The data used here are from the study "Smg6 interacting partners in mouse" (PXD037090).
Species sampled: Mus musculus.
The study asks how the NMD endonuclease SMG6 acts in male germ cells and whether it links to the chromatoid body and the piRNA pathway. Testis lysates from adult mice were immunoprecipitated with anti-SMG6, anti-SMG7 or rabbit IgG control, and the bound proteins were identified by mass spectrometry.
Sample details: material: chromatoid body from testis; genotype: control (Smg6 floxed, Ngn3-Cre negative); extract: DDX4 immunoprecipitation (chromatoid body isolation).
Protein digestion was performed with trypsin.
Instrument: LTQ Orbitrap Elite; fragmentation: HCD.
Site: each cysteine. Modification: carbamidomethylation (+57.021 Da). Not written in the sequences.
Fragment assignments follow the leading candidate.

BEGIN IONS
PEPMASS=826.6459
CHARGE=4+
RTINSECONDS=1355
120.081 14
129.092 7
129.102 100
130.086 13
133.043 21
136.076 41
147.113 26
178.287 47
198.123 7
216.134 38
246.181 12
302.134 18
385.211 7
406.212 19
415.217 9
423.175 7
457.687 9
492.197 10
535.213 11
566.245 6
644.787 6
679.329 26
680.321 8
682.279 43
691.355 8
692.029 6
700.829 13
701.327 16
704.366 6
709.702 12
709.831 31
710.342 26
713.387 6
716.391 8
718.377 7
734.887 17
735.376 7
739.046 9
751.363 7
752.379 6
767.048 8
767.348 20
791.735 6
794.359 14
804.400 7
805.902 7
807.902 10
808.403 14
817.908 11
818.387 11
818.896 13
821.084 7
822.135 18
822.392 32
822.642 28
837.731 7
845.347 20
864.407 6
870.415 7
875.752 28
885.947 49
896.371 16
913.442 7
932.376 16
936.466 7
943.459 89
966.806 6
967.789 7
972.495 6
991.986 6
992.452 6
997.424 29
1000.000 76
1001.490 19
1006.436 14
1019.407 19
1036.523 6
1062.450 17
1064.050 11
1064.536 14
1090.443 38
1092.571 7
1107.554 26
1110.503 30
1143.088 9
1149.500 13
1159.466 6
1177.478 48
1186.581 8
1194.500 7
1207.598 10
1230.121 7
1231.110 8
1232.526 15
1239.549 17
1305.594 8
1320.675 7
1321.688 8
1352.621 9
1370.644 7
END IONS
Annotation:
120.08: immonium F
129.10: y1-H2O
130.09: y1-NH3
133.04: immonium C(cam)
136.08: immonium Y
147.11: y1
198.12: int SK-H2O
216.13: int SK
246.18: y2
385.21: int LDGV
406.21: y3
423.18: b6++
457.69: b7-H2O++
535.21: b4
566.25: y4
679.33: y5
682.28: b5
691.36: b18+++
700.83: b12-H2O++
701.33: b12-NH3++
709.70: y18+++
709.83: b12++
751.36: y12++
767.35: b13++
794.36: y6
807.90: y13++
808.40: y13++ M+1
822.14: precursor-H2O++++
822.39: precursor-NH3++++
822.64: precursor-NH3++++ M+1
845.35: b6
875.75: b23+++
885.95: y15++
913.44: b24+++
932.38: b7
943.46: y16++
1000.00: y17++
1006.44: y8
1019.41: b8
1036.52: b18++
1062.45: a9
1064.05: y18++
1090.44: b9
1107.55: y19++
1143.09: y20++
1159.47: b10-H2O
1177.48: b10
1230.12: y22++
1232.53: y10
Shortlist: {"RMCSFYSSASKLDGVILRPEPDDLCCVK": "confident, 99%"}
Mass error: -0.3 ppm; Share of listed intensity explained: 67%; Bond coverage: 20 of 27; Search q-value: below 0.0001; Protein: Tudor domain-containing protein 6 (Tdrd6, P61407); Measured neutral mass: 3302.554 Da; Stretches of unproven order: R1-S4, G14-V15, L17-R18, P19-E20, P21-D22